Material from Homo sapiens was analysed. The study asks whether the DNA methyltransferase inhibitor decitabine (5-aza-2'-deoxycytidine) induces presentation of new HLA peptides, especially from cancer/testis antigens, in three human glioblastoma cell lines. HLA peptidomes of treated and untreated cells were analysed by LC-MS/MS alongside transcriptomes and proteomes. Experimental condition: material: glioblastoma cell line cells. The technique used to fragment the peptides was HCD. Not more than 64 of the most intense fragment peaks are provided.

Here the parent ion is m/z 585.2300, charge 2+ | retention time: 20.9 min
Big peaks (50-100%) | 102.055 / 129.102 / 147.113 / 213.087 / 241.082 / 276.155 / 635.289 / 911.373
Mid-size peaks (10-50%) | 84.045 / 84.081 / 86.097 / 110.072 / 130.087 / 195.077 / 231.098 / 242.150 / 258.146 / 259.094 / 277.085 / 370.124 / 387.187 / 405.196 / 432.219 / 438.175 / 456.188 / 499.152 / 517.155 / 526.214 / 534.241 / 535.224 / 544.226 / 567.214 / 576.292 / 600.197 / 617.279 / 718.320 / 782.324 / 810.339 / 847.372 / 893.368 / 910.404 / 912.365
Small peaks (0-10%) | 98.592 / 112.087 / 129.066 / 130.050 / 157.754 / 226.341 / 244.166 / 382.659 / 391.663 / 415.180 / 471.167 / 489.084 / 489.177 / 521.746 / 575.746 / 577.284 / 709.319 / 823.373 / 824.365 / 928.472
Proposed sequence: EEEM[Oxidation]TEEEK [confident]
Formula: C45H72N10O24S; Theoretical neutral mass: 1168.4442 Da; Matched intensity: 66%; From protein: Transcription elongation regulator 1 (TCERG1, O14776); Position in protein: 508-516; Species: Homo sapiens
Ion assignments: 147.113 y_1; 276.155 y_2; 405.196 y_3; 534.241 y_4; 635.289 y_5; 782.324 y_6; 391.663 y_6^2; 911.373 y_7; 456.188 y_7^2; 259.094 b_2; 129.102 y_1-H2O; 130.087 y_1-NH3; 258.146 y_2-H2O; 387.187 y_3-H2O; 617.279 y_5-H2O; 382.659 y_6-H2O^2; 847.372 y_7-CH4SO; 893.368 y_7-H2O; 241.082 b_2-H2O; 370.124 b_3-H2O; 517.155 b_4-H2O; 102.055 a_1; 231.098 a_2; 277.085 internal EM[Oxidation]; 84.045 E-H2O immonium; 84.081 K-NH3 immonium